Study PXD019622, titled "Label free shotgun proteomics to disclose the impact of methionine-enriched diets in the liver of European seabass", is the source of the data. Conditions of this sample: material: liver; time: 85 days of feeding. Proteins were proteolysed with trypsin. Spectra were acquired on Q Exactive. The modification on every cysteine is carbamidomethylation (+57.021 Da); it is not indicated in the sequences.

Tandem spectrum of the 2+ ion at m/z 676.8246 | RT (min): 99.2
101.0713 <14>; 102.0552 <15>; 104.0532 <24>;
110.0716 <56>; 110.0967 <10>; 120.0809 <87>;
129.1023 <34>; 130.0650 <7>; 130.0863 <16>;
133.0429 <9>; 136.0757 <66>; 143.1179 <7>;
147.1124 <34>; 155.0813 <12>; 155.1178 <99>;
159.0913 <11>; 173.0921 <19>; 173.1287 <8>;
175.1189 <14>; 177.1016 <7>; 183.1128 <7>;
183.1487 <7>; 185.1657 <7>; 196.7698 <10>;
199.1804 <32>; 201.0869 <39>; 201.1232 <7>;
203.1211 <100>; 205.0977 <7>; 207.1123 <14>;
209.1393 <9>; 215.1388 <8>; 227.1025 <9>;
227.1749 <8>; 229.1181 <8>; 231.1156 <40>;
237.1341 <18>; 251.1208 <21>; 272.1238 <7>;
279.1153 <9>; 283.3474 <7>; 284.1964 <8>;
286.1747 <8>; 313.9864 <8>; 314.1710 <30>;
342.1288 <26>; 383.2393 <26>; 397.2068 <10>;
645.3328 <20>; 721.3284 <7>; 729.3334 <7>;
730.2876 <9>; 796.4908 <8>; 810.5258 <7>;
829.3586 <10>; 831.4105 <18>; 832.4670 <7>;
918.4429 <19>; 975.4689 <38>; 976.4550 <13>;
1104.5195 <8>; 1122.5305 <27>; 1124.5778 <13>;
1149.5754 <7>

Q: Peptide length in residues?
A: 11 amino acid residues.

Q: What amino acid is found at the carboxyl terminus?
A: Lysine, written K.

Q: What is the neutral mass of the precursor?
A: 1351.635 Da, found by subtracting 1.00728 from the m/z and multiplying the difference by 2.

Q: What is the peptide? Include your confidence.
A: VMFGSWFDHVK
Conf.: 0.99

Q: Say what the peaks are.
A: imm M 104.0532 | imm H 110.0716 | imm F 120.0809 | y_1-18 129.1023 | y_1-17 130.0863 | y_1 147.1124 | imm W 159.0913 | internal FG-28 177.1016 | a_2 203.1211 | internal FG 205.0977 | internal HV-28 209.1393 | b_2 231.1156 | internal HV 237.1341 | internal MF-28 251.1208 | internal MF 279.1153 | y_3 383.2393 | y_5 645.3328 | y_6 831.4105 | y_7 918.4429 | y_8 975.4689 | y_9-18 1104.5195 | y_9 1122.5305